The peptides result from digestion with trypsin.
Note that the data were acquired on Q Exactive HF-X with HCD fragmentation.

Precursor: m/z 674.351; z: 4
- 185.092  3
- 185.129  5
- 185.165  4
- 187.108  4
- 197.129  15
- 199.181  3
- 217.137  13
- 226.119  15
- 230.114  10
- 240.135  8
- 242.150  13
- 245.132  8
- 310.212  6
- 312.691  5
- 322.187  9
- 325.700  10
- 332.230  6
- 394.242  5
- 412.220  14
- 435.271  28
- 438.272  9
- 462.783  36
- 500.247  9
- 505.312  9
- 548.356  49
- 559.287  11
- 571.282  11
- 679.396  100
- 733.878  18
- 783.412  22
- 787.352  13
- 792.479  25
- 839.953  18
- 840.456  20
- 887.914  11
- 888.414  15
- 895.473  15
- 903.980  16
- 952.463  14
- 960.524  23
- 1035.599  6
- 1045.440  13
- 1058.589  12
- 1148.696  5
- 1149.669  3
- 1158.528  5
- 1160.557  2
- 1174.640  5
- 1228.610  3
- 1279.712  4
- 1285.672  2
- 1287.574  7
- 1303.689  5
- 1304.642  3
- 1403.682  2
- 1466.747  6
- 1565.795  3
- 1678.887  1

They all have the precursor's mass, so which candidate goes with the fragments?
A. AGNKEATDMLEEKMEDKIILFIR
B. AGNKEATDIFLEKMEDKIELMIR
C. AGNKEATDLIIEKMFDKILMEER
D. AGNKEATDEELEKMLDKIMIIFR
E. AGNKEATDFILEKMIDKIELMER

(D)
Matched fragment ions of the b and y series: 5 for A, 3 for B, 3 for C, 15 for D and 3 for E.

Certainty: 99%
Fragment matches:
322.187,y2
435.271,y3
548.356,y4
679.396,y5
792.479,y6
1035.599,y8
1148.696,y9
1279.712,y10
500.247,b5
571.282,b6
787.352,b8
1045.440,b10
1158.528,b11
1287.574,b12
887.914,b16²⁺
217.137,internal ML-CO
245.132,internal ML
888.414,b16²⁺ 13C
Another precursor seems to contribute: TGAFSIPVIQIVYETLKDQQEGKK (4+, m/z 673.87): b3 230.114, y3 332.230, y10 1174.640, y11 1303.689, y12 1466.747